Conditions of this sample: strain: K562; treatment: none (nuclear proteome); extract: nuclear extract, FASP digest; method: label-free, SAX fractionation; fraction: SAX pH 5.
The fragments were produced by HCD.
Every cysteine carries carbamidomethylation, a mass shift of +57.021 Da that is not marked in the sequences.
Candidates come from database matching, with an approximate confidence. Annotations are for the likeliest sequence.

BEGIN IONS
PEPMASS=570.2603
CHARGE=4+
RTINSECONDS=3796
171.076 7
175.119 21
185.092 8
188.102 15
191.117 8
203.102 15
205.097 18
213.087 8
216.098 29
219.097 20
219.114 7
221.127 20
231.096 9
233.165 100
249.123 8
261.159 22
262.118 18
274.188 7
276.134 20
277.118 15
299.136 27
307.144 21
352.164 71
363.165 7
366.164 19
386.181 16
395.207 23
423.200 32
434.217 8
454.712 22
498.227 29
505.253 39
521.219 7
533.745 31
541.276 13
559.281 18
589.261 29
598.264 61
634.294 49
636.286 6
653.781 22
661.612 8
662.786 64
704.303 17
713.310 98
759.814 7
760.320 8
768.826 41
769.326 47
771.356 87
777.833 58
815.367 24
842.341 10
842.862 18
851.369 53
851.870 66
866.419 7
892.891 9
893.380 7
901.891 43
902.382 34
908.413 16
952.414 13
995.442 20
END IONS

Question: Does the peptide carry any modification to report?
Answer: No modifications to list.

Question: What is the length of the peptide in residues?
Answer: Length: 19 residues.

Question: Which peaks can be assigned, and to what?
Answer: 175.119 [y1], 274.188 [y2], 434.217 [y3], 505.253 [y4], 634.294 [y5], 771.356 [y6], 386.181 [y6++], 908.413 [y7], 454.712 [y7++], 995.442 [y8], 498.227 [y8++], 533.745 [y9++], 598.264 [y10++], 662.786 [y11++], 713.310 [y12++], 777.833 [y13++], 851.369 [y14++], 901.891 [y15++], 952.414 [y16++], 261.159 [b2], 589.261 [y10-H2O++], 653.781 [y11-H2O++], 704.303 [y12-H2O++], 768.826 [y13-H2O++], 769.326 [y13-NH3++], 842.862 [y14-NH3++], 892.891 [y15-H2O++], 893.380 [y15-NH3++], 559.281 [b5-H2O], 233.165 [a2], 185.092 [int TT-H2O], 188.102 [int NT-CO], 203.102 [int TT], 213.087 [int ET-H2O], 216.098 [int NT], 221.127 [int TF-CO], 231.096 [int ET], 249.123 [int TF], 262.118 [int FN], 277.118 [int FE], 363.165 [int FNT], 851.870 [y14++ iso1]

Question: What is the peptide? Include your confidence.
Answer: LFNTTFETEEASHHEACVR (99%)

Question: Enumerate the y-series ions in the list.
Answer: y1, y2, y3, y4, y5, y6, y7, y8, y9, y10, y11, y12, y13, y14, y15 and y16.

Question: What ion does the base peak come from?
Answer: The peak at m/z 233.165 is a2: the first 2 residues (LF), charge 1+, minus CO.